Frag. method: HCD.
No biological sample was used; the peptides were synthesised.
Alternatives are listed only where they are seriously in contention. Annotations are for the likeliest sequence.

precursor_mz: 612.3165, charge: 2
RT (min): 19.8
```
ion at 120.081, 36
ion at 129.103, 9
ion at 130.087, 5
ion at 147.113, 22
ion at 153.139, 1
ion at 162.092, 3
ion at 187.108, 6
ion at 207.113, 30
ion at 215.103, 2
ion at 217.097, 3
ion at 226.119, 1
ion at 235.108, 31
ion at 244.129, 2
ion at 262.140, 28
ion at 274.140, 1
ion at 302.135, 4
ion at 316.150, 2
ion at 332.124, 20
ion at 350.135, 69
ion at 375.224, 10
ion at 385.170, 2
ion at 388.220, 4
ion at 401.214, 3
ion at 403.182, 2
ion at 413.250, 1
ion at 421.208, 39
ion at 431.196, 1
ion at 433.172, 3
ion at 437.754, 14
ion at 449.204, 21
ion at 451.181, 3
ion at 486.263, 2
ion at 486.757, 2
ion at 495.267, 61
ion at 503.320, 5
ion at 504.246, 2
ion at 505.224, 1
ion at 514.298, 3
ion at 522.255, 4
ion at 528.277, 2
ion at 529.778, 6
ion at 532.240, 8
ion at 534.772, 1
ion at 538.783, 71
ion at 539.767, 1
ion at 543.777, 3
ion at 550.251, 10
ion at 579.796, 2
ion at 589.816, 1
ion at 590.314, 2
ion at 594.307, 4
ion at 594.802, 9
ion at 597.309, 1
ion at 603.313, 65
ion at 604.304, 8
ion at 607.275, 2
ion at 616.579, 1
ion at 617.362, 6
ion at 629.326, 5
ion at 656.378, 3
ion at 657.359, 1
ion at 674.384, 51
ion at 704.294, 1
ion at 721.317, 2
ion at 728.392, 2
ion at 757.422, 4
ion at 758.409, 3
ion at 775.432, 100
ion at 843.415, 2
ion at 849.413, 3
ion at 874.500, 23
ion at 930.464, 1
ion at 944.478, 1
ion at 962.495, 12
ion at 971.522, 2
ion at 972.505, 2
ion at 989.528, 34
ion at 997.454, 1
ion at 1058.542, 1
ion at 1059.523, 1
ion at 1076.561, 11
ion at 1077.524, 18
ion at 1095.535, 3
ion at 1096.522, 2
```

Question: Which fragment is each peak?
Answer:
147.11 → y1 +K
262.14 → y2 +D
375.22 → y3 +I
503.32 → y4 +K
617.36 → y5 +N
674.38 → y6 +G
775.43 → y7 +T
388.22 → y7²⁺
874.50 → y8 +V
437.75 → y8²⁺
989.53 → y9 +D
495.27 → y9²⁺
1076.56 → y10 +S
538.78 → y10²⁺
235.11 → b2 +FS
350.14 → b3 +D
449.20 → b4 +V
550.25 → b5 +T
607.28 → b6 +G
721.32 → b7 +N
849.41 → b8 +K
962.50 → b9 +I
1077.52 → b10 +D
129.10 → y1-H2O
130.09 → y1-NH3
244.13 → y2-H2O
656.38 → y6-H2O
657.36 → y6-NH3
757.42 → y7-H2O
758.41 → y7-NH3
971.52 → y9-H2O
972.51 → y9-NH3
486.26 → y9-H2O²⁺
486.76 → y9-NH3²⁺
1058.54 → y10-H2O
529.78 → y10-H2O²⁺
217.10 → b2-H2O
332.12 → b3-H2O
431.20 → b4-H2O
532.24 → b5-H2O
704.29 → b7-NH3
944.48 → b9-H2O
207.11 → a2
421.21 → a4
522.26 → a5
603.31 → parent-H2O²⁺
187.11 → DV-CO internal
215.10 → DV internal
302.14 → SDV internal
316.15 → DVT internal
401.21 → TGNK internal
403.18 → SDVT internal
413.25 → GNKI internal
120.08 → imm. F

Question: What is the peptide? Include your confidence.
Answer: FSDVTGNKIDK, 0.99

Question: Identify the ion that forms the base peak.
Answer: That's y7 at m/z 775.432, in other words the last 7 residues (TGNKIDK), charge 1+.